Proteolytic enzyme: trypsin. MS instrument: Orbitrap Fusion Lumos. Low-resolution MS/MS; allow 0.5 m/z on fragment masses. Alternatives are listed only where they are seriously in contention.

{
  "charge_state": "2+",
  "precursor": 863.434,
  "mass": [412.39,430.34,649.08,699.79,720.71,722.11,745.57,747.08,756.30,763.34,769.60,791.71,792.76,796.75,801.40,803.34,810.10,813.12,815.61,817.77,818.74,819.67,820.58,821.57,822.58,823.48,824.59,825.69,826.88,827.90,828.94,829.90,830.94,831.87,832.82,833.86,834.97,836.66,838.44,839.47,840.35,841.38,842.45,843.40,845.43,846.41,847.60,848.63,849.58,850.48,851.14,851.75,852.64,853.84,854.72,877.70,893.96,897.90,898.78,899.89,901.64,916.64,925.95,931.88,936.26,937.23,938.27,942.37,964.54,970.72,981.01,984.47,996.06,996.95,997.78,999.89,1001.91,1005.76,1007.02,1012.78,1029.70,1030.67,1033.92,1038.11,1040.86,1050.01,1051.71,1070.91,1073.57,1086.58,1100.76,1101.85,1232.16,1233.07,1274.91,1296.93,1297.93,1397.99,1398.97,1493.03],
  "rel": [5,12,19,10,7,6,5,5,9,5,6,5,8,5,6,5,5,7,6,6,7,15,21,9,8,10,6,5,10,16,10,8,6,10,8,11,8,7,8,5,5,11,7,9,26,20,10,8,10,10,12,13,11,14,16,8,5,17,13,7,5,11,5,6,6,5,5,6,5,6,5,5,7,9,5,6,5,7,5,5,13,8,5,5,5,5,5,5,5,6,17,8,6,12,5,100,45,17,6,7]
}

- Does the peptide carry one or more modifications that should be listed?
  Yes, it has oxidation on M9.

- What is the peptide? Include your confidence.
  TNLTPVALM[+15.9949]EGMAFSK
P(correct): 95%
Could also be: none in contention

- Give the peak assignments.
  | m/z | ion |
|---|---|
| 412.39 | b4-18 |
| 430.34 | b4 |
| 649.08 | y12(2+) |
| 699.79 | y13(2+) |
| 756.30 | y14(2+) |
| 769.60 | y7 |
| 792.76 | b8-18 |
| 854.72 | parent-18(2+) |
| 916.64 | y8 |
| 1029.70 | y9 |
| 1030.67 | y9 iso1 |
| 1100.76 | y10 |
| 1101.85 | y10 iso1 |
| 1274.91 | b12 |
| 1296.93 | y12 |
| 1297.93 | y12 iso1 |
| 1397.99 | y13 |
| 1398.97 | y13 iso1 |

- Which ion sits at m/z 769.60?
  What appears at m/z 769.60 is y7, namely the last 7 residues (EGMAFSK), charge 1+.

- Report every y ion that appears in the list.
  y7, y8, y9, y10, y12, y13 and y14.